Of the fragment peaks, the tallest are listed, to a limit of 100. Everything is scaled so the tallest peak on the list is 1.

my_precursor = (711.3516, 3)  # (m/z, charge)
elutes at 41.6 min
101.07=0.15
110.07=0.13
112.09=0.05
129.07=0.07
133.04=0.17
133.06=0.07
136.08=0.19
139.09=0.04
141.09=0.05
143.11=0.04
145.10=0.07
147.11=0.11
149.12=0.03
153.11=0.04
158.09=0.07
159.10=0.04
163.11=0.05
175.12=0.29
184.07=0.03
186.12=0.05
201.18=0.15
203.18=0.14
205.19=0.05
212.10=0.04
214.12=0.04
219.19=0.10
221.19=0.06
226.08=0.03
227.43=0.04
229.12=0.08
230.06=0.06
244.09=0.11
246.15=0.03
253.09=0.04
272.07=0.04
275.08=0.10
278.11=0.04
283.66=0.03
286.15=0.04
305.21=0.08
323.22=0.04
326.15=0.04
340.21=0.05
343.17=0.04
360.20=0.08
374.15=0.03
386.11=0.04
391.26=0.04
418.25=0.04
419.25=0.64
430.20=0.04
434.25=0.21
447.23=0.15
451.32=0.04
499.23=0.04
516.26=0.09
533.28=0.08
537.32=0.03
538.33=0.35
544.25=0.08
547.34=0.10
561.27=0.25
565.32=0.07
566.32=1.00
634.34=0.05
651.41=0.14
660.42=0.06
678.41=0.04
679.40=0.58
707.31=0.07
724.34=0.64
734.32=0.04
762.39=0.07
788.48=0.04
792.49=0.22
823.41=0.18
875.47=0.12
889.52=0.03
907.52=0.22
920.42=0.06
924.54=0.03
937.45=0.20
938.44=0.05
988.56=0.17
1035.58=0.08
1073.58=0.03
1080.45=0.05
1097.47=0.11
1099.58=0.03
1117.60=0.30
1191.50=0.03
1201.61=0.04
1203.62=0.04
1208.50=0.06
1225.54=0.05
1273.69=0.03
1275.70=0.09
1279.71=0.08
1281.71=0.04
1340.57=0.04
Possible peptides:
1. [iTRAQ8plex]-NFILDQC[Carbamidomethyl]NVYNSGQR, near certain
Mods: an iTRAQ 8-plex tag on the N-terminus and carbamidomethylation on C7; Chemical formula: C84[13C]7H142N27[15N]O29S; Precursor error: -4.4 ppm; Explained intensity: 63%; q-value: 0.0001; Neutral mass: 2131.033 Da
Ions assigned: 175.12: y1, 360.20: y3, 447.23: y4, 561.27: y5, 724.34: y6, 823.41: y7, 937.45: y8, 1097.47: y9, 1225.54: y10, 1340.57: y11, 419.25: b1, 566.32: b2, 679.40: b3, 792.49: b4, 907.52: b5, 1035.58: b6, 158.09: y1-17, 286.15: y2-17, 343.17: y3-17, 430.20: y4-17, 544.25: y5-17, 707.31: y6-17, 920.42: y8-17, 1080.45: y9-17, 1208.50: y10-17, 391.26: a1, 538.33: a2, 651.41: a3, 186.12: int(NV-28), 214.12: int(NV), 229.12: int(LD), 244.09: int(DQ), 275.08: int(C[Carbamidomethyl]N), 278.11: int(YN), 374.15: int(C[Carbamidomethyl]NV), 101.07: Imm-Q, 112.09: Imm-R-17, 133.04: Imm-C(cam), 136.08: Imm-Y

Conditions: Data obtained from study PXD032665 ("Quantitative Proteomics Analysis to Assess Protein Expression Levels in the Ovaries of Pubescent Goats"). The sample was sourced from Capra hircus. Sample conditions: strain: Anhui white goat; material: ovary; itraq mix: prepubertal and pubertal ovaries. The enzyme used for digestion was trypsin. Spectra were acquired on Q Exactive HF.